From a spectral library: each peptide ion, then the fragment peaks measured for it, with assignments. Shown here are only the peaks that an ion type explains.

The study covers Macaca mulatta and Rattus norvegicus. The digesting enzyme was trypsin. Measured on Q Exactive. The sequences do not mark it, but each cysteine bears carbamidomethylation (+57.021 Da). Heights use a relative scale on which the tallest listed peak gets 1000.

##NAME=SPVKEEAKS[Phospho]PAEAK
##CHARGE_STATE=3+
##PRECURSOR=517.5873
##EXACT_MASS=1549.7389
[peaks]
129.102 ... 1000 (y1-H2O+), 130.086 ... 138 (y1-NH3+), 147.112 ... 222 (y1+), 157.097 ... 274 (a2+), 185.092 ... 223 (b2+)
200.139 ... 101 (y2-H2O+), 218.150 ... 374 (y2+), 418.226 ... 97 (y4+), 515.282 ... 396 (y5+), 584.302 ... 198 (y6-H3PO4+)
634.295 ... 81 (y11++), 741.377 ... 136 (b7+)
Match confidence: firm